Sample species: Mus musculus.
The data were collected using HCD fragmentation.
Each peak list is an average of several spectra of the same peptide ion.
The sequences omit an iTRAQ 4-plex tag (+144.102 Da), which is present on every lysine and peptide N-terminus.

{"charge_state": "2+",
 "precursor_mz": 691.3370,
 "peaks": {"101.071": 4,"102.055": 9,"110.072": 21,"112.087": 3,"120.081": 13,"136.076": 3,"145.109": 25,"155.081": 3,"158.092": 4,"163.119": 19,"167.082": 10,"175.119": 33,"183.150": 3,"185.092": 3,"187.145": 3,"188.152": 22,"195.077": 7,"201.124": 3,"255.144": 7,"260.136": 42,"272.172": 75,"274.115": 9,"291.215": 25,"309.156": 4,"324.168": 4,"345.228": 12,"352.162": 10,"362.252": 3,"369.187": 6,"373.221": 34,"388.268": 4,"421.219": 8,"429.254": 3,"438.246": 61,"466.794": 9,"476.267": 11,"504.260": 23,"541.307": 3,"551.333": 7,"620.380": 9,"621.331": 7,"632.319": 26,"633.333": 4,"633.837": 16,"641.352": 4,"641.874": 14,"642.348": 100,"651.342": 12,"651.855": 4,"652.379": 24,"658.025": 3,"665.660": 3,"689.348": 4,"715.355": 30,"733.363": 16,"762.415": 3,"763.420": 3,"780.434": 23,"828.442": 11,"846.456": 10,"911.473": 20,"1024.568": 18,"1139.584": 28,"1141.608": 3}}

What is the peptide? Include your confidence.
DLMQTLPS(ph)PR
P(correct): 99%

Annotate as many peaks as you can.
* 175.12 = y1
* 272.17 = y2
* 260.14 = b1
* 373.22 = b2
* 504.26 = b3
* 632.32 = b4
* 733.36 = b5
* 846.46 = b6
* 158.09 = y1-17
* 255.14 = y2-17
* 438.25 = y4-98
* 551.33 = y5-98
* 652.38 = y6-98
* 780.43 = y7-98
* 911.47 = y8-98
* 1024.57 = y9-98
* 715.36 = b5-18
* 828.44 = b6-18
* 345.23 = a2
* 476.27 = a3
* 642.35 = precursor-98(2+)
* 101.07 = immonium Q
* 112.09 = immonium R-17
* 145.11 = intact tag
* 633.33 = b4 13C

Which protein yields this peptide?
Chromosome transmission fidelity protein 18 homolog (Chtf18, Q8BIW9), residues 149 to 158.

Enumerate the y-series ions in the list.
y1 and y2.

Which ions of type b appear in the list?
b1, b2, b3, b4, b5 and b6.

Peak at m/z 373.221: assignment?
For m/z 373.221, the assignment is b2: the first 2 residues (DL), charge 1+.